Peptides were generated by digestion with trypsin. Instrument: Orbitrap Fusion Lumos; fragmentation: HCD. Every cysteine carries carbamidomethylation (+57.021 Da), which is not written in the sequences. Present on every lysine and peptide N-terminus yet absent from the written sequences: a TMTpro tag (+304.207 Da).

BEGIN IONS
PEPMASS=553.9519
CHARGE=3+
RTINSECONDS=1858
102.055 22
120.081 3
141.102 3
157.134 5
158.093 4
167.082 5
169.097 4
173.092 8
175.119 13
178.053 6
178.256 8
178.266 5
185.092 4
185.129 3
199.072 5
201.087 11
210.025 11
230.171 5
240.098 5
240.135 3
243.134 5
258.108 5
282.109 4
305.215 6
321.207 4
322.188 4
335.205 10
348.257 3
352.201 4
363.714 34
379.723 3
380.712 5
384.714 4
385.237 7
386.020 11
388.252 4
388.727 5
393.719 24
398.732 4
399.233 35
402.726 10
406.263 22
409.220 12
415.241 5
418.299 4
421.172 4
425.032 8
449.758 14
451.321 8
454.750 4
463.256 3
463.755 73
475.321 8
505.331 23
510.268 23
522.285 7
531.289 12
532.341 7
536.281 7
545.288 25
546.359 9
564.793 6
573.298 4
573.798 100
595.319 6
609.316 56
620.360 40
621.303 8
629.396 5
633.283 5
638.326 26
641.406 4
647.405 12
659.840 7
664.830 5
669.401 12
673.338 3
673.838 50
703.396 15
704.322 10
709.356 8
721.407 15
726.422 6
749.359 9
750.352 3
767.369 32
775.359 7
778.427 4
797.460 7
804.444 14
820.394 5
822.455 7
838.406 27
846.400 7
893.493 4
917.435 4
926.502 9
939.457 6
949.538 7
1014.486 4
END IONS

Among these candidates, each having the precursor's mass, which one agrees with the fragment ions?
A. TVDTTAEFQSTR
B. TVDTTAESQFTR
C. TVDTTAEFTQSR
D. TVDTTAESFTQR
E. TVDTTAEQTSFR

The peptide is TVDTTAEQTSFR (E). The b and y ions that match come to 11 for A, 11 for B, 11 for C, 11 for D and 14 for E.

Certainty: probable
Peak identities:
y1 175.119
y2 322.188
y3 409.220
y4 510.268
y5 638.326
y6 767.369
y7 838.406
y8 939.457
b1 406.263
b2 505.331
b3 620.360
b4 721.407
b5 822.455
b6 893.493
y1-NH3 158.093
y5-NH3 621.303
y6-H2O 749.359
y7-H2O 820.394
b4-H2O 703.396
b5-H2O 804.444
imm. E 102.055
imm. F 120.081
intact tag 305.215